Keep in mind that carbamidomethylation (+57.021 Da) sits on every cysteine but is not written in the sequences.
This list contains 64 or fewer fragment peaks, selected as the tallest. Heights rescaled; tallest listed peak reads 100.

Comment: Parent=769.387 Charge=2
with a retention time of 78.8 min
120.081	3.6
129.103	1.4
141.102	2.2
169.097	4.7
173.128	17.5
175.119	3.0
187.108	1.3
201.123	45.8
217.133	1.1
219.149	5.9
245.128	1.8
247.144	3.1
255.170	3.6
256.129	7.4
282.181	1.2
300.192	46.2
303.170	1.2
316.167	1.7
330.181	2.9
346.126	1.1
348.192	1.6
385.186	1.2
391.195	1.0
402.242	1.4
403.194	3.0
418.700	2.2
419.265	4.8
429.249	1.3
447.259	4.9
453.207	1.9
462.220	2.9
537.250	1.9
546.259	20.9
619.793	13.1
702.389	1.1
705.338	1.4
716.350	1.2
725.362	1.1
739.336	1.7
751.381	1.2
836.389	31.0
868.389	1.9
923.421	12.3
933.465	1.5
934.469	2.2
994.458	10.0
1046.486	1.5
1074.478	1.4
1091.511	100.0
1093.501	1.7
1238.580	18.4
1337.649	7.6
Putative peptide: TVVFPASPGGYASER
P(correct): 0.99
Modified residues: none; Theoretical neutral mass: 1536.7573 Da; Intensity explained: 92%; Backbone bonds with an ion: 9 of 14; Precursor neutral mass: 1536.759 Da
Ions assigned: 175.119 (y1); 391.195 (y3); 739.336 (y7); 836.389 (y8); 418.700 (y8^2+); 923.421 (y9); 994.458 (y10); 1091.511 (y11); 546.259 (y11^2+); 1238.580 (y12); 619.793 (y12^2+); 1337.649 (y13); 201.123 (b2); 300.192 (b3); 447.259 (b4); 453.207 (y9-H2O^2+); 1074.478 (y11-NH3); 537.250 (y11-H2O^2+); 282.181 (b3-H2O); 429.249 (b4-H2O); 173.128 (a2); 419.265 (a4); 141.102 (int PA-CO); 169.097 (int PA); 217.133 (int FP-CO); 219.149 (int VF-CO); 245.128 (int FP); 247.144 (int VF); 256.129 (int PAS); 316.167 (int FPA); 403.194 (int FPAS); 120.081 (imm. F)

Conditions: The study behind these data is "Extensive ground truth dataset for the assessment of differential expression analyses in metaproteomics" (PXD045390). Protein digestion was performed with trypsin. The instrument in this experiment was Orbitrap Exploris 480; ions were fragmented by HCD.